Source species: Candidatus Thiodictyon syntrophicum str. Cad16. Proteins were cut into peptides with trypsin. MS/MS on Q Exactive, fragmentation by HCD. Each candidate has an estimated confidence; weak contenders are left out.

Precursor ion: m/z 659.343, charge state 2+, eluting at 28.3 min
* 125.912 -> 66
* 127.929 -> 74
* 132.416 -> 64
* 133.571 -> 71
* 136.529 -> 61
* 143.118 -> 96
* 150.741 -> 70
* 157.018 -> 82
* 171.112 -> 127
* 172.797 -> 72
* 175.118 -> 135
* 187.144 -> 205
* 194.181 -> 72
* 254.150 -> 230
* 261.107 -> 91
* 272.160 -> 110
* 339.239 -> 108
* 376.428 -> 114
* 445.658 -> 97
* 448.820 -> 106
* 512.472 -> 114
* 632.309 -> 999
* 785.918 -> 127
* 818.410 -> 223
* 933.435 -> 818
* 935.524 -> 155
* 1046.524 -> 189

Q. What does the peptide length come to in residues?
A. A total of 13 residues.

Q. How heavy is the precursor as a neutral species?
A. From (m/z − 1.00728) × 2 we get 1316.671 Da.

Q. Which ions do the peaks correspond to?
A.
- y1 +R, 175.118
- y6, 632.309
- y8 +SV, 818.410
- y9 +D, 933.435
- y10 +I, 1046.524
- b2 +VA, 171.112
- b3 +T, 272.160
- b3-H2O, 254.150
- a2, 143.118

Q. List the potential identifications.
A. VATIDSVGSQANR (0.99)

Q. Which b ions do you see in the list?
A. b2 and b3.